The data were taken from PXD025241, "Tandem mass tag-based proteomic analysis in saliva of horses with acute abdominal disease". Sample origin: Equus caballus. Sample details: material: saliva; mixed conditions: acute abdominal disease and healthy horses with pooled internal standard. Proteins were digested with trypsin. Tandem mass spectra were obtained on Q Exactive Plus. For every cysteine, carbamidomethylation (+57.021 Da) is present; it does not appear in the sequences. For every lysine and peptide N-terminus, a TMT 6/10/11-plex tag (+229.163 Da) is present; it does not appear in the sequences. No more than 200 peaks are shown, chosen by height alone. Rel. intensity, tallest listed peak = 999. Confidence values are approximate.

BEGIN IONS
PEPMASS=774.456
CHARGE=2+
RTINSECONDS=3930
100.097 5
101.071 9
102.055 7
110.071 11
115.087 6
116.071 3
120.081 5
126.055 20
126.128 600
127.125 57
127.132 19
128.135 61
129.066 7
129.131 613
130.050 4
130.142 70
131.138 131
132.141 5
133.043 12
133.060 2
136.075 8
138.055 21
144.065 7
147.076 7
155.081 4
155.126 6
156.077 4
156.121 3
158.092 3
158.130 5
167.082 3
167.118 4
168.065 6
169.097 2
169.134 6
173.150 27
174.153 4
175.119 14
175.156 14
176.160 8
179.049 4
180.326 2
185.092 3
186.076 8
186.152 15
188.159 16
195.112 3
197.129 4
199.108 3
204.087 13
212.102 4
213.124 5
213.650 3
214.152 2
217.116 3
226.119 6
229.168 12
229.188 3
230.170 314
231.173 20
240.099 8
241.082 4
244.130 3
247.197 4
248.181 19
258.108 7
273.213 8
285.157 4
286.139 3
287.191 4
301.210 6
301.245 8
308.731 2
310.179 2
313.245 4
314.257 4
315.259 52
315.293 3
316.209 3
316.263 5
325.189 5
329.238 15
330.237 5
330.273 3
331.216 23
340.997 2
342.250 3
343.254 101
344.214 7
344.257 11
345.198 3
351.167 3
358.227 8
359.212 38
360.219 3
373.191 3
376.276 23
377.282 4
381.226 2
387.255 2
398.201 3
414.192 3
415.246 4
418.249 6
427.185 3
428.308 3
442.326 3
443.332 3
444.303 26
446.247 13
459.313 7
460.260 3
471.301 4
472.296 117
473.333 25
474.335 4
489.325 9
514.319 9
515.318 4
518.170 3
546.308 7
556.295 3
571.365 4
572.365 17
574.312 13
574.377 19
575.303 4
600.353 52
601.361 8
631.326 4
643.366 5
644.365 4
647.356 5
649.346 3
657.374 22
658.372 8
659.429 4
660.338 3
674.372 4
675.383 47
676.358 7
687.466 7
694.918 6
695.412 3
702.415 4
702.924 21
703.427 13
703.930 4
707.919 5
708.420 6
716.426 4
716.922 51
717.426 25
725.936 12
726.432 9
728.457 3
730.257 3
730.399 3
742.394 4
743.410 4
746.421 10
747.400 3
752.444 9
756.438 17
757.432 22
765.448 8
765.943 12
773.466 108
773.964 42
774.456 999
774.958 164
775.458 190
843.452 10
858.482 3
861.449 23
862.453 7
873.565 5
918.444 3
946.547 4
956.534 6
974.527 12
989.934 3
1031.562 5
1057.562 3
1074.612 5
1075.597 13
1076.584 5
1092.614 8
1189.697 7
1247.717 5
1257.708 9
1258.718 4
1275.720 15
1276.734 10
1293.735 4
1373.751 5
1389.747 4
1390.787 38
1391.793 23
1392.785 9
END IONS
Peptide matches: {"ESQTVSITKP": "99%"}
Formula: C62[13C]8H120N14[15N]2O22
Share of listed intensity explained: 70%
Ion assignments:
- 101.071: Q immonium
- 102.055: E immonium
- 116.071: y_1
- 126.128: tag reporter
- 127.125: tag reporter
- 127.132: tag reporter
- 128.135: tag reporter
- 129.131: tag reporter
- 130.142: tag reporter
- 131.138: tag reporter
- 132.141: tag reporter iso1
- 230.170: whole tag
- 231.173: whole tag iso1
- 331.216: a_1
- 359.212: b_1
- 360.219: b_1 iso1
- 418.249: a_2
- 446.247: b_2
- 473.333: y_2
- 474.335: y_2 iso1
- 546.308: a_3
- 556.295: b_3-H2O
- 574.312: b_3
- 574.377: y_3
- 687.466: y_4
- 707.919: b_9-H2O++
- 708.420: b_9-NH3++
- 716.922: b_9++
- 717.426: b_9++ iso1
- 765.448: precursor-H2O++
- 765.943: precursor-NH3++
- 774.456: precursor++
- 774.958: precursor++ iso1
- 775.458: precursor++ iso2
- 843.452: b_6-H2O
- 861.449: b_6
- 862.453: b_6 iso1
- 873.565: y_6
- 946.547: a_7
- 956.534: b_7-H2O
- 974.527: b_7
- 1057.562: b_8-H2O
- 1075.597: b_8
- 1189.697: y_9